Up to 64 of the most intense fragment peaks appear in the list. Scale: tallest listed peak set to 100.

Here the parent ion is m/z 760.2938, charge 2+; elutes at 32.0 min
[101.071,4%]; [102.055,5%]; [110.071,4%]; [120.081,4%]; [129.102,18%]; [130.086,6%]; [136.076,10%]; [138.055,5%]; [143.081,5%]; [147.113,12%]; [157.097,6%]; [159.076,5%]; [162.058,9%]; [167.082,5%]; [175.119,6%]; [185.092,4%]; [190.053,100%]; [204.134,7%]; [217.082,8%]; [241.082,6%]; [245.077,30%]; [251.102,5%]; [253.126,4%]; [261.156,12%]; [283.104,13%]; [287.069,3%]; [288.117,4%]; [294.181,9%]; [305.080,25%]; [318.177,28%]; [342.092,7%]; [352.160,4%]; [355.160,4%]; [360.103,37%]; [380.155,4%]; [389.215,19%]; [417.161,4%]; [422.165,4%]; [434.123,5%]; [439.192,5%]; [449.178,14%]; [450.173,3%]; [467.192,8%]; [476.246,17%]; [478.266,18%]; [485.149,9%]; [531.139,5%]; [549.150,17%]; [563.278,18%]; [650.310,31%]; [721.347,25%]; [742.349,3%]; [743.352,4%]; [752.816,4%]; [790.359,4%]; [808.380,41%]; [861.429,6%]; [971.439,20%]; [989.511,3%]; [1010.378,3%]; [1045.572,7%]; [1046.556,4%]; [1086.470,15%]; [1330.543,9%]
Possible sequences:
  [+42.0106]-M[+15.9949]DEDYSASSSAGGGK (very strong)
Chemical formula: C59H90N16O29S; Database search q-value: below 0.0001; Observed mass: 1518.573 Da; Order not fixed by the main ion series: none
Marked peaks:
mz,ion
147.113,y1
204.134,y2
261.156,y3
318.177,y4
389.215,y5
476.246,y6
563.278,y7
650.310,y8
721.347,y9
808.380,y10
971.439,y11
1086.470,y12
1330.543,y14
190.053,b1
305.080,b2
434.123,b3
549.150,b4
129.102,y1-H2O
130.086,y1-NH3
241.082,b2-CH4SO
287.069,b2-H2O
485.149,b4-CH4SO
531.139,b4-H2O
162.058,a1
159.076,internal SA
217.082,internal DE-CO
245.077,internal DE
251.102,internal YS
342.092,internal DED-H2O
360.103,internal DED
102.055,immonium E
136.076,immonium Y

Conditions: The sample was prepared from Drosophila melanogaster. Digestion: trypsin. Fragment spectra were generated by HCD and measured on Q Exactive.